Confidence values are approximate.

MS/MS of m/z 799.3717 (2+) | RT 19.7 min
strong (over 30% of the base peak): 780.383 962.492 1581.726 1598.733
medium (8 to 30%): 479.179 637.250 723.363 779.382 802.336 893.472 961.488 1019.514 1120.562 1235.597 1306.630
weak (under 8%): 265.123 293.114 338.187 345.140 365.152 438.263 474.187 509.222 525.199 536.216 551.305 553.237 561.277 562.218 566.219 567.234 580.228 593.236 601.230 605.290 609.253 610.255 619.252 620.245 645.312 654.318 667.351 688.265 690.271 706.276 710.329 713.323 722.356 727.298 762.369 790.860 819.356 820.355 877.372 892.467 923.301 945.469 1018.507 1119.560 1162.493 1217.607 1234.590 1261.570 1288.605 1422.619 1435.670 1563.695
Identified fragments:
m/z 961.488: y9
m/z 779.382: y7
m/z 479.179: b4
m/z 637.250: b6
m/z 580.228: b5
m/z 706.276: b7
m/z 1018.507: y10
m/z 1288.605: y13-NH3
m/z 892.467: y8
m/z 293.114: b2
m/z 790.860: p-NH3++
m/z 722.356: y6
m/z 1119.560: y11
m/z 338.187: y2
m/z 265.123: a2
m/z 609.253: a6
m/z 345.140: ADTG internal
m/z 1234.590: y12
m/z 562.218: b5-H2O
m/z 688.265: b7-H2O
m/z 819.356: b8
Candidate: YEADTGS[Dehydrated]LGGNNVYR, probability 90%
PTMs: dehydration on S7
Chemical formula: C68H100N20O25
Theoretical neutral mass: 1596.7168 Da
Precursor mass error: +7.5 ppm
Share of listed intensity explained: 23%
Backbone bonds with an ion: 9 of 14

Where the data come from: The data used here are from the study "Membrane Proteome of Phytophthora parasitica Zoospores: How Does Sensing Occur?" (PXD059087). Taxon: Phytophthora nicotianae. Sample details: material: zoospore flagella membrane fraction; time: zoospore stage; medium: V8 liquid medium, then 2% water agar for 7 days, zoospores released in water; extract: membrane-enriched (Mem-PER), SDS-PAGE gel band in-gel tryptic digest. Proteolytic enzyme: trypsin. Measurements were performed with timsTOF Pro as the instrument.